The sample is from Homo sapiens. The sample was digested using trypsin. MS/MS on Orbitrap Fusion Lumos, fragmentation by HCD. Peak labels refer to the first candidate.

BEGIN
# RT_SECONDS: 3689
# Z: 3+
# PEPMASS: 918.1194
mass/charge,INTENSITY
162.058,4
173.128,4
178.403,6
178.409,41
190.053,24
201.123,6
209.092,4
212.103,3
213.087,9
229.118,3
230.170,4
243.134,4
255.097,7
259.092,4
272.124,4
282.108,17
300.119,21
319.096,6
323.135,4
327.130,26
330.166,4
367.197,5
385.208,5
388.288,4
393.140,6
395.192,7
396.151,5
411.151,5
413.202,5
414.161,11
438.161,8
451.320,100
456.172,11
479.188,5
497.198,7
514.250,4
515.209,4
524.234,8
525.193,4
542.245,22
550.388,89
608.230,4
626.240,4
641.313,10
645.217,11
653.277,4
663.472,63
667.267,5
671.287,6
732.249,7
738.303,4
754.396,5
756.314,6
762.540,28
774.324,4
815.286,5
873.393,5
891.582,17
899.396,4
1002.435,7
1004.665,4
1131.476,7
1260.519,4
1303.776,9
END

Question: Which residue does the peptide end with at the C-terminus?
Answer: Lysine (K).

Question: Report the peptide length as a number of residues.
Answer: The peptide is 22 residues long.

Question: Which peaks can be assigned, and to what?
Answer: 451.320 y_1; 550.388 y_2; 663.472 y_3; 762.540 y_4; 327.130 int. PND; 190.053 b_1; 542.245 int. PDSLE; 300.119 int. PDS; 282.108 int. PDS-H2O; 891.582 y_5; 645.217 b_5; 456.172 int. EPND; 414.161 int. PNDS; 641.313 int. PDSLEV; 213.087 int. PD; 1303.776 y_9; 255.097 b_2-CH4SO; 732.249 b_6; 319.096 b_2; 201.123 int. SL; 413.202 int. PDSL; 815.286 b_7-H2O; 173.128 int. SL-CO; 515.209 int. PNDST; 162.058 a_1; 1004.665 y_6; 330.166 int. SLE; 259.092 int. EE; 243.134 int. LE; 212.103 int. PN; 229.118 int. VE

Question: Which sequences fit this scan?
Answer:
- (ac)-M(ox)EPNDSTSTAVEEPDSLEVLVK(tmtpro), high, 99%

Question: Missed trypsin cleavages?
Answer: No missed cleavages.

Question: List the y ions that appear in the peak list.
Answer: y1, y2, y3, y4, y5, y6 and y9.

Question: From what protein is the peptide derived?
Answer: Large proline-rich protein BAG6 (BAG6, P46379), residues 1 to 22.

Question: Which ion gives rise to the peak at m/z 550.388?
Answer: The identity of the m/z 550.388 peak is y_2: the last 2 residues (VK), charge 1+.